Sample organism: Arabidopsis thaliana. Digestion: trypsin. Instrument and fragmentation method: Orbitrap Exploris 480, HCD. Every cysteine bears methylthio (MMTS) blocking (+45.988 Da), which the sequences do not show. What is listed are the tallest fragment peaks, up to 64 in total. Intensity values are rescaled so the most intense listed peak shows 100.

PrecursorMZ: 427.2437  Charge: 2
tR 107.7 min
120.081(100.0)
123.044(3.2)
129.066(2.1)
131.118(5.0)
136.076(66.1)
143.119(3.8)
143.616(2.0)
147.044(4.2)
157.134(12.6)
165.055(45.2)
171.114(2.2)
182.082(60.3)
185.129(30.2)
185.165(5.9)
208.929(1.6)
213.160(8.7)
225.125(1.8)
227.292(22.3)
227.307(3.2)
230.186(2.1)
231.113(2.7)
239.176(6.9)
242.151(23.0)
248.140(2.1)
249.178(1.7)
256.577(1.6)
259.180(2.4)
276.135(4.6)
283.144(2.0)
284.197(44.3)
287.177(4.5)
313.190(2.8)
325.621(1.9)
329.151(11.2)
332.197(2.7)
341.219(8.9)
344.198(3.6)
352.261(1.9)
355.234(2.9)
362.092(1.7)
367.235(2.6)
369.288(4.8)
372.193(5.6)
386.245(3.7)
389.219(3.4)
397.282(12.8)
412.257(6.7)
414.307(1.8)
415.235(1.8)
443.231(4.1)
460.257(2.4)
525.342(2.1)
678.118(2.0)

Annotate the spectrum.
182.082 [y1], 329.151 [y2], 185.129 [b2], 284.197 [b3], 397.282 [b4], 525.342 [b5], 157.134 [a2], 369.288 [a4], 143.119 [internal-AV-CO], 171.114 [internal-AV], 185.165 [internal-VL-CO], 213.160 [internal-VL], 242.151 [internal-LQ], 248.140 [internal-QF-CO], 276.135 [internal-QF], 341.219 [internal-VLQ], 389.219 [internal-LQF], 412.257 [internal-AVLQ], 120.081 [immonium F], 136.076 [immonium Y]

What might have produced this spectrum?
LAVLQFY [95%]

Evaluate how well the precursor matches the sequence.
Against the calculated m/z of 427.2445, the error is -2.0 ppm.

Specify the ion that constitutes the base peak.
At m/z 120.081 the ion is immonium F, which denotes the immonium ion of phenylalanine.

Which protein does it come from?
Ubiquitin-ribosomal protein eS31z fusion protein (RPS27AA, P59271), residues 100 to 106 (shared; other genes: 2).